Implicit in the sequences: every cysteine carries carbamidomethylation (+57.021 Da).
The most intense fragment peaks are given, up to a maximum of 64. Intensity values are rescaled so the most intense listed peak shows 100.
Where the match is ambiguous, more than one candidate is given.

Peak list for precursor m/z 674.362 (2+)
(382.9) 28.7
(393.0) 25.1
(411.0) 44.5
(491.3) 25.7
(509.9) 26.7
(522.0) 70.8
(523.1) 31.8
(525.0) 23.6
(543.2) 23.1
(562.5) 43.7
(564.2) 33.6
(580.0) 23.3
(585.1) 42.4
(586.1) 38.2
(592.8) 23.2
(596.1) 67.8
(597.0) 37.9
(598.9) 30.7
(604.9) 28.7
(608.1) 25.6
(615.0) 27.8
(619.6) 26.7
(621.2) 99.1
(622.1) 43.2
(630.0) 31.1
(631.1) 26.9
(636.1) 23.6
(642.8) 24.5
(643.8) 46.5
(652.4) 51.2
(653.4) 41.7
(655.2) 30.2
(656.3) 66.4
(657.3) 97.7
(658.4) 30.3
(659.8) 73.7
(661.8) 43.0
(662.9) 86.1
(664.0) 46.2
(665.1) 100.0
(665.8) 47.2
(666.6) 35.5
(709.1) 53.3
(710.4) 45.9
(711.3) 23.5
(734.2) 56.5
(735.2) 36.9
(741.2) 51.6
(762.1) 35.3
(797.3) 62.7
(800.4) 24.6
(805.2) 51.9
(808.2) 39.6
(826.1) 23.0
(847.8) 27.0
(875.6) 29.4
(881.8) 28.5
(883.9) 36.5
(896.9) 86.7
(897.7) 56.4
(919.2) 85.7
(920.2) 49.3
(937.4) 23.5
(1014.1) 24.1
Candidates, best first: {"EEAVNAIVEFVK": 0.99}
Backbone bonds with an ion: 7 of 11 | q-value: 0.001 | Observed mass: 1346.709 Da | Stretches of unproven order: E1-A3, F10-K12
Labelled peaks: y3 393.0 | y9^2 509.9 | y4 522.0 | y4 13C 523.1 | b5-H2O 525.0 | y5 621.2 | y5 13C 622.1 | p-H2O^2 665.1 | y6 734.2 | y7 805.2 | b8 826.1 | y8 919.2 | y8 13C 920.2

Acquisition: Digestion protease: trypsin. Method used for fragmentation: CID. Low-resolution MS/MS; allow 0.5 m/z on fragment masses.